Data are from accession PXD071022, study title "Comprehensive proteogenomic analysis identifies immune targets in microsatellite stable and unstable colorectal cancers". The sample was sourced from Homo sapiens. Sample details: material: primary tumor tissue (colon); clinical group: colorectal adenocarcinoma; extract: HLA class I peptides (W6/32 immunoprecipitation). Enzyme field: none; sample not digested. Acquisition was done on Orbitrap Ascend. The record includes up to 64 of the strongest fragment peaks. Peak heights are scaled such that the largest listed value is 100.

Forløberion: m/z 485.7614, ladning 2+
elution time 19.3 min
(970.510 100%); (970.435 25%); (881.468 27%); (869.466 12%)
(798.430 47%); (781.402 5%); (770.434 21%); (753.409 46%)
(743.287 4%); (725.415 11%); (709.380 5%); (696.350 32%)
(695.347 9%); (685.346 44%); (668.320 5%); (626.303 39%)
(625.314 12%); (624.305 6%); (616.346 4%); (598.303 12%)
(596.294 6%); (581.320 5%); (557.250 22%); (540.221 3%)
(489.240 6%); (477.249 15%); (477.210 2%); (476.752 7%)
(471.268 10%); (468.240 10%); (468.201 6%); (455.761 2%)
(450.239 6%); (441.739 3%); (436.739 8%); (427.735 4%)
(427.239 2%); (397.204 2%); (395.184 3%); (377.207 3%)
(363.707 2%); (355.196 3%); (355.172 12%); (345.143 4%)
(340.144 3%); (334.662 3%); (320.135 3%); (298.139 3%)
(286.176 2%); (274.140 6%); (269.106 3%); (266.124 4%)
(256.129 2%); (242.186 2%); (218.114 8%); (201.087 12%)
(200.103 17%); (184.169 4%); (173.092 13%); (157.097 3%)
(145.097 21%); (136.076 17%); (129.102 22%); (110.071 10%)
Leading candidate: TAIKAMHQA
Certainty: 0.99
Modifications: none
Molecular formula: C41H71N13O12S
Calculated monoisotopic mass: 969.5066 Da
Error: +1.7 ppm
Share of listed intensity explained: 62%
Bonds covered: 7 of 8
Residues the ladder does not order: A5-M6
Fragment annotation:
| m/z | ion |
|---|---|
| 218.114 | y2 |
| 355.172 | y3 |
| 557.250 | y5 |
| 685.346 | y6 |
| 798.430 | y7 |
| 869.466 | y8 |
| 173.092 | b2 |
| 286.176 | b3 |
| 616.346 | b6 |
| 753.409 | b7 |
| 377.207 | b7^2 |
| 881.468 | b8 |
| 200.103 | y2-H2O |
| 201.087 | y2-NH3 |
| 468.201 | y4-H2O |
| 540.221 | y5-NH3 |
| 668.320 | y6-NH3 |
| 334.662 | y6-NH3^2 |
| 781.402 | y7-NH3 |
| 145.097 | a2 |
| 725.415 | a7 |
| 476.752 | prec-H2O^2 |
| 477.249 | prec-NH3^2 |
| 970.510 | prec |
| 242.186 | internal IK |
| 266.124 | internal HQ |
| 269.106 | internal MH |
| 340.144 | internal AMH |
| 468.240 | internal KAMH |
| 110.071 | Imm-H |